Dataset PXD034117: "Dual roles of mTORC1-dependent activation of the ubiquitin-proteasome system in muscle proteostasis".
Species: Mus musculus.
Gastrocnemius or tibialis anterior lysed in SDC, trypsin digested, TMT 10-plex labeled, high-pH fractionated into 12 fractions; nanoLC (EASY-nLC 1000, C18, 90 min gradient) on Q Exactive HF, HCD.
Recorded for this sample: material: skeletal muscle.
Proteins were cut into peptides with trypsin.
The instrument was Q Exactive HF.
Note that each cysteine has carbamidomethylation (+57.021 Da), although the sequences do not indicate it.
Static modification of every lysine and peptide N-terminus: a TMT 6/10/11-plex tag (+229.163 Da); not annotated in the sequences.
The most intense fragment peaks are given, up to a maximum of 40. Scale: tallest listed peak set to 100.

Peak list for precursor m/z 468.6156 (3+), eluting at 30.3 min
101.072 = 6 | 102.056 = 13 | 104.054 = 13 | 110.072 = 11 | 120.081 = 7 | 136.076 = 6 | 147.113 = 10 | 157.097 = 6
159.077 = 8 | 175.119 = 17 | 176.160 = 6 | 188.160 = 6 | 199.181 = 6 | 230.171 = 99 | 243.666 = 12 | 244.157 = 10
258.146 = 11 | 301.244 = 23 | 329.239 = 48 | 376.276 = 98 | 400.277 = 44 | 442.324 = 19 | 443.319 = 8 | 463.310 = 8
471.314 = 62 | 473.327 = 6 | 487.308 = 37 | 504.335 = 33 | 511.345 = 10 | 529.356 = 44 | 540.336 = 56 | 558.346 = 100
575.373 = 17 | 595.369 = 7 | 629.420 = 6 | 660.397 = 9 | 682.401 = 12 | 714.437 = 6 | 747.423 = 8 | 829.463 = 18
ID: VAASVGN(+0.98)AQK
Probability correct: 99%
Precursor mass error: +4.6 ppm | Matched intensity: 75% | Bonds covered: 9 of 9 | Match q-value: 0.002 | Source protein: PDZ and LIM domain protein 1 (Pdlim1, O70400) | Protein positions: 245-254 | Organism: Mus musculus | Measured neutral mass: 1402.825 Da | Stretches of unproven order: none
Fragment ions:
376.276: y1 +K
504.335: y2 +Q
575.373: y3 +A
747.423: y5 +GN(+0.98)
329.239: b1 +V
400.277: b2 +A
471.314: b3 +A
558.346: b4 +S
714.437: b6 +VG
829.463: b7 +N(+0.98)
487.308: y2-NH3
244.157: y2-NH3 2+
540.336: b4-H2O
301.244: a1
443.319: a3
157.097: internal VG
159.077: internal AS
258.146: internal ASV
101.072: imm Q
230.171: tag ion